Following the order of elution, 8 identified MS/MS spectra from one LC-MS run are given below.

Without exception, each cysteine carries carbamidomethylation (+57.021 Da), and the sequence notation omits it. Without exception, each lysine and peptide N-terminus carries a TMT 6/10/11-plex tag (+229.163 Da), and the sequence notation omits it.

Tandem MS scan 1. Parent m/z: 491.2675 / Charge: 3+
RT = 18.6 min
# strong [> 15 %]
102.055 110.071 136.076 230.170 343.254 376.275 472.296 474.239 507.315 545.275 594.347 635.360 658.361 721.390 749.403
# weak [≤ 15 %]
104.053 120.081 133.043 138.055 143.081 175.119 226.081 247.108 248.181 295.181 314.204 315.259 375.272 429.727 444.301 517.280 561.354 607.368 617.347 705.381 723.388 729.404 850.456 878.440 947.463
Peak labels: {"376.275": "y1", "507.315": "y2", "594.347": "y3", "723.388": "y4", "343.254": "b1", "472.296": "b2", "635.360": "b3", "749.403": "b4", "878.440": "b5", "705.381": "y4-H2O", "617.347": "b3-H2O", "947.463": "b6-H2O", "315.259": "a1", "444.301": "a2", "607.368": "a3", "102.055": "imm(E)", "104.053": "imm(M)", "136.076": "imm(Y)", "230.170": "intact tag"}
Call: IEYNESMK
How sure: almost certain

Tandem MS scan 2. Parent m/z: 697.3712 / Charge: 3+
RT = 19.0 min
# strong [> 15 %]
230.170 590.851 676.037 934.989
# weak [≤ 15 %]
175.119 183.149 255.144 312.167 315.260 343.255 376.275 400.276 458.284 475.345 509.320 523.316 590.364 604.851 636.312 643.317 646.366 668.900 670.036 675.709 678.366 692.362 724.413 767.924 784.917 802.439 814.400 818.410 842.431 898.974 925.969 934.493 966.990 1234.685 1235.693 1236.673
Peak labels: {"175.119": "y1", "636.312": "y6", "343.255": "b1", "458.284": "b2", "523.316": "b5 2+", "604.851": "b6 2+", "678.366": "b7 2+", "255.144": "y2-NH3", "312.167": "y3-NH3", "315.260": "a1", "676.037": "precursor-CH4SO 3+", "230.170": "intact tag"}
Call: IDKTEYM[Oxidation]VGSYGPR
How sure: highly likely

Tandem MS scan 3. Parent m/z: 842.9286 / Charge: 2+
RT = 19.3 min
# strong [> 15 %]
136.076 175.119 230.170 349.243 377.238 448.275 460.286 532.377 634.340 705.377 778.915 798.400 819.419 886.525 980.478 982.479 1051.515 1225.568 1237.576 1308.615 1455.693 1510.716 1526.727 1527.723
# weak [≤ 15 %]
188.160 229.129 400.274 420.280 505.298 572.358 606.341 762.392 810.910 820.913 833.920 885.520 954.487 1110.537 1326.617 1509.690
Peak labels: {"175.119": "y1", "460.286": "y4", "980.478": "y9", "1051.515": "y10", "1237.576": "y12", "1308.615": "y13", "377.238": "b1", "448.275": "b2", "505.298": "b3", "634.340": "b4", "705.377": "b5", "762.392": "b6", "819.419": "b7", "982.479": "b8", "1110.537": "b9", "1225.568": "b10", "1326.617": "b11", "229.129": "y2-NH3", "349.243": "a1", "420.280": "a2", "606.341": "a4", "954.487": "a8", "833.920": "precursor-H2O 2+", "136.076": "imm(Y)", "230.170": "intact tag"}
Call: FAGEAGGYQDTIAR
How sure: almost certain

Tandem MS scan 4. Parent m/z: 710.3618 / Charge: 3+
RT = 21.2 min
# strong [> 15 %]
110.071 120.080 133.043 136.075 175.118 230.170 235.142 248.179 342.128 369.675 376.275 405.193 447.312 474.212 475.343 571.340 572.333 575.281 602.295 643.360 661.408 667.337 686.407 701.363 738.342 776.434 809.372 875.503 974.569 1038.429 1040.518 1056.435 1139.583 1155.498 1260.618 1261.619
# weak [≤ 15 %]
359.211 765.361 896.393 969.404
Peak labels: {"376.275": "y1", "475.343": "y2", "661.408": "y4", "776.434": "y5", "875.503": "y6", "974.569": "y7", "575.281": "b3", "738.342": "b4", "809.372": "b5", "969.404": "b6", "1056.435": "b7", "1155.498": "b8", "572.333": "y9-NH3 2+", "1038.429": "b7-H2O", "133.043": "imm(C(cam))", "136.075": "imm(Y)", "230.170": "intact tag"}
Call: QGCYACSVVVDGEVK
How sure: almost certain

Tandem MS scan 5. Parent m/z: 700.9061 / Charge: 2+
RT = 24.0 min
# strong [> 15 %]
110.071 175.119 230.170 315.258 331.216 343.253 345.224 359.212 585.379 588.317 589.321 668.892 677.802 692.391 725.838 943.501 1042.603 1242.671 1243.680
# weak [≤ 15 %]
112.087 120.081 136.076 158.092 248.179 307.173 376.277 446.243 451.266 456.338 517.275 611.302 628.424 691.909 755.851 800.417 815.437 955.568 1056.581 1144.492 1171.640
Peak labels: {"175.119": "y1", "345.224": "y3", "955.568": "y9", "1042.603": "y10", "359.212": "b1", "446.243": "b2", "517.275": "b3", "588.317": "b4", "815.437": "b6", "943.501": "b7", "1056.581": "b8", "158.092": "y1-NH3", "331.216": "a1", "692.391": "precursor-NH3 2+", "112.087": "imm(R-NH3)", "230.170": "intact tag"}
Call: ESAAINQILGR
How sure: almost certain

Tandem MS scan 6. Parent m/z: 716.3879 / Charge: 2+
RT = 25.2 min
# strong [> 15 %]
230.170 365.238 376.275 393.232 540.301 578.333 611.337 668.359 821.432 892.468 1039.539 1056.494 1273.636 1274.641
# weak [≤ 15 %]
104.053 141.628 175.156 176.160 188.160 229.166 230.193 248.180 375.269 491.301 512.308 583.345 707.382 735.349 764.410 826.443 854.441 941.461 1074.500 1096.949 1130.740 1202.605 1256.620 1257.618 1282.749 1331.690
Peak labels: {"376.275": "y1", "491.301": "y2", "578.333": "y3", "764.410": "y4", "821.432": "y5", "892.468": "y6", "1039.539": "y7", "393.232": "b1", "540.301": "b2", "611.337": "b3", "668.359": "b4", "854.441": "b5", "941.461": "b6", "1056.494": "b7", "365.238": "a1", "512.308": "a2", "583.345": "a3", "826.443": "a5", "707.382": "precursor-H2O 2+", "230.170": "intact tag"}
Call: YFAGWSDK
How sure: almost certain

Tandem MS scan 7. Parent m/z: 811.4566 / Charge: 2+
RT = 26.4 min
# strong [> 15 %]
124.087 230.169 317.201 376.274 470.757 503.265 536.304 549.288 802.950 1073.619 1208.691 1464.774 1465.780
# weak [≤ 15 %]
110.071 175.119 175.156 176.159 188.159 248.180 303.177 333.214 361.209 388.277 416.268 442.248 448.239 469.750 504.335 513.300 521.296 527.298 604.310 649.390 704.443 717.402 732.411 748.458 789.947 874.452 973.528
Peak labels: {"376.274": "y1", "536.304": "y2", "649.390": "y3", "748.458": "y4", "1073.619": "y7", "361.209": "b1", "448.239": "b2", "549.288": "b3", "874.452": "b6", "973.528": "b7", "333.214": "a1", "521.296": "a3", "230.169": "intact tag"}
Call: MSTPVEVLCK
How sure: almost certain

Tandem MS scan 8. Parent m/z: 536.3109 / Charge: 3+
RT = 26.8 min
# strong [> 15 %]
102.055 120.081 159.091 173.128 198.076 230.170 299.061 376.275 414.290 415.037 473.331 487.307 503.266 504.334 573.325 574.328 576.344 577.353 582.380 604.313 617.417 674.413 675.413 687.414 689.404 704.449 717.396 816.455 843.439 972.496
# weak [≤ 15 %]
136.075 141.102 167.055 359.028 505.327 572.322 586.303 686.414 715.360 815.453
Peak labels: {"376.275": "y1", "504.334": "y2", "617.417": "y3", "704.449": "y4", "503.266": "b3", "604.313": "b4", "717.396": "b5", "487.307": "y2-NH3", "586.303": "b4-H2O", "972.496": "b7-H2O", "689.404": "a5", "159.091": "imm(W)", "230.170": "intact tag"}
Call: SADTLWSIQK
How sure: almost certain

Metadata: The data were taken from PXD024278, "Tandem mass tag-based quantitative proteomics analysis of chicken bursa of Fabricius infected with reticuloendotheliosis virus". Species of origin: Gallus gallus. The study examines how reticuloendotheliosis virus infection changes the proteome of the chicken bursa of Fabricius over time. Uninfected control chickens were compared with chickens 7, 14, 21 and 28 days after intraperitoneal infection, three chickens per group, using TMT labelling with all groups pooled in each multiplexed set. The sample: strain: specific-pathogen-free chicken; material: bursa of Fabricius; fraction: 8. Digestion of the proteins employed trypsin. Fragmentation by HCD; spectra measured on Q Exactive Plus.